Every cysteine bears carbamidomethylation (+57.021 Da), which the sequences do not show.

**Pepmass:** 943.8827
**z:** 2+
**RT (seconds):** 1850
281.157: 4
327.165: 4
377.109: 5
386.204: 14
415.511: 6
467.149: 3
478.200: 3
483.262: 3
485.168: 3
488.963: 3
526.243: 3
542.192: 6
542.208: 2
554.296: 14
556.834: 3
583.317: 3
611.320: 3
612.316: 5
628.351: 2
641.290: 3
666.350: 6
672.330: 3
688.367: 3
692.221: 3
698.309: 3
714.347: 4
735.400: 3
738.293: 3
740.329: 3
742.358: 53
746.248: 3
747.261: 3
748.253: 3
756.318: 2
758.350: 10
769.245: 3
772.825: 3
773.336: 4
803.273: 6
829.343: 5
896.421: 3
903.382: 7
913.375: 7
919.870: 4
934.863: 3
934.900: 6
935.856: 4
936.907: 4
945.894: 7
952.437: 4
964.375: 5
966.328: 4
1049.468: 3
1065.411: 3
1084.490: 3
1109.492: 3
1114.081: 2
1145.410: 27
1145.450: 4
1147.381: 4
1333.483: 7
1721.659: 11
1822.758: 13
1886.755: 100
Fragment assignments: b4 (386.204), b5 (483.262), y4 (485.168), y5 (542.192), b6 (554.296), a7 (583.317), b7 (611.320), b8 (742.358), y7 (746.248), y8 (803.273), b10 (896.421), parent-H2O^2+ (934.863), b12 (1084.490), y12 (1145.410), y14 (1333.483), b19 (1721.659), parent (1886.755)
Top hit: KDAAPAGMPGGMGGM[Oxidation]GGM[Oxidation]DF
Posterior probability: 99%
Runners-up: none in contention
Modified residues: oxidation on M15 and oxidation on M18; Chemical formula: C76H119N21O27S4; Theoretical neutral mass: 1885.7467 Da; Taxon: Brucella abortus; Measured neutral mass: 1885.751 Da; Order not fixed by the main ion series: K1-A4, P9-G10, G11-M12, G14-M15, G17-D19

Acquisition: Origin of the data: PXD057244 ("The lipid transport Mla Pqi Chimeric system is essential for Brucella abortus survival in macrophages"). Organism(s): Brucella abortus. Conditions of this sample: material: cell lysate; extract: Strep-tag affinity pull-down of MpcA (MagStrep XT beads). The proteins underwent trypsin digestion. The mass spectrometer was timsTOF Pro.